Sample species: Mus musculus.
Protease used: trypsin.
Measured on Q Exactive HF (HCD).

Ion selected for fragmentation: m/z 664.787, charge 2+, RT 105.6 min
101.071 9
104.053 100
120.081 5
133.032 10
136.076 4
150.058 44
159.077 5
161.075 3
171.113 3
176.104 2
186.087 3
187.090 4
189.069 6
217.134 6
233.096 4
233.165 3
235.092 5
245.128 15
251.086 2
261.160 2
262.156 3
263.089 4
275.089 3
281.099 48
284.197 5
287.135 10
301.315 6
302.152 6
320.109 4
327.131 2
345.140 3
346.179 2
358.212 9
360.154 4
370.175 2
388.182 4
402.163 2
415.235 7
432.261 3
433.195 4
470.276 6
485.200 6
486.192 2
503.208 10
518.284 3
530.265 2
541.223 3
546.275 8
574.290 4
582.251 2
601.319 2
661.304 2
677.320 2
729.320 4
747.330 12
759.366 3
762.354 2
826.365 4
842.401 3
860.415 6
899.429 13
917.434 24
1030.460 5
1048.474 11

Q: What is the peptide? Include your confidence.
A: TGQTDPFLGMMM
Confidence: almost certain

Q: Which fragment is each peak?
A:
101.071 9 imm(Q)
104.053 100 imm(M)
120.081 5 imm(F)
133.032 10 ?
136.076 4 ?
150.058 44 y1+
159.077 5 b2+
161.075 3 int. GM-CO
171.113 3 int. LG
176.104 2 ?
186.087 3 int. GQ
187.090 4 ?
189.069 6 int. GM
217.134 6 int. PF-CO
233.096 4 ?
233.165 3 int. FL-CO
235.092 5 ?
245.128 15 int. PF
251.086 2 ?
261.160 2 int. FL
262.156 3 ?
263.089 4 y2-H2O+
275.089 3 ?
281.099 48 y2+
284.197 5 ?
287.135 10 b3+
301.315 6 ?
302.152 6 int. LGM
320.109 4 int. GMM
327.131 2 int. QTD-H2O
345.140 3 int. QTD
346.179 2 ?
358.212 9 int. PFL
360.154 4 int. DPF
370.175 2 b4-H2O+
388.182 4 b4+
402.163 2 int. GQTD
415.235 7 int. PFLG
432.261 3 ?
433.195 4 int. LGMM
470.276 6 ?
485.200 6 b5-H2O+
486.192 2 ?
503.208 10 b5+
518.284 3 ?
530.265 2 ?
541.223 3 ?
546.275 8 int. PFLGM
574.290 4 ?
582.251 2 y5+
601.319 2 ?
661.304 2 ?
677.320 2 ?
729.320 4 y6+
747.330 12 b7+
759.366 3 ?
762.354 2 ?
826.365 4 y7+
842.401 3 b8-H2O+
860.415 6 b8+
899.429 13 b9-H2O+
917.434 24 b9+
1030.460 5 b10-H2O+
1048.474 11 b10+